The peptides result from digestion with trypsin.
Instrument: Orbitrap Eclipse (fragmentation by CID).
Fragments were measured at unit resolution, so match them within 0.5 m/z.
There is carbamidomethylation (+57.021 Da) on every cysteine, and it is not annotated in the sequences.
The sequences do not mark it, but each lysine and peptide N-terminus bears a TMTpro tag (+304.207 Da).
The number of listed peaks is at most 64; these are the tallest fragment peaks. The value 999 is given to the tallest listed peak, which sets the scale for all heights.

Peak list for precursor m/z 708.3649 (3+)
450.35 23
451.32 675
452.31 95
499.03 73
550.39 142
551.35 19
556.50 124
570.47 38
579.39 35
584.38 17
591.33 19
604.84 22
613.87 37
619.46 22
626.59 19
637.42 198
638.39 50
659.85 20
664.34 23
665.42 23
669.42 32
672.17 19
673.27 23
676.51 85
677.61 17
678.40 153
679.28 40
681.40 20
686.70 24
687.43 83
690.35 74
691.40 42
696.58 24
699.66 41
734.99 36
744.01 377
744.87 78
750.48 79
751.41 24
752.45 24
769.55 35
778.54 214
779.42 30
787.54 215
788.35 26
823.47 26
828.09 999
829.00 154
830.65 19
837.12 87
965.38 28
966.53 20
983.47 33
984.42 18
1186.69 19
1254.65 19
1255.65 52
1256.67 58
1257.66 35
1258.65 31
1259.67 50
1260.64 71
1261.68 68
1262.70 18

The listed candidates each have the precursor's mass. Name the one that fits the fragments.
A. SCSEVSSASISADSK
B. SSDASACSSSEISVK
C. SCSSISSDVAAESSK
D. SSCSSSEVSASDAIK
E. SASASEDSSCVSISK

Pick B, SSDASACSSSEISVK. b and y ions matched to peaks: 3 for A, 11 for B, 2 for C, 4 for D and 7 for E.

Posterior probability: 0.99
Ions assigned:
451.32  y1
452.31  y1 M+1
550.39  y2
551.35  y2 M+1
579.39  b9++
619.46  y3-H2O
637.42  y3
638.39  y3 M+1
665.42  b4
678.40  b11-H2O++
687.43  b11++
744.01  b12++
750.48  y4
751.41  y4 M+1
778.54  b13-H2O++
787.54  b13++
823.47  b6
828.09  b14-H2O++
837.12  b14++
983.47  b7
984.42  b7 M+1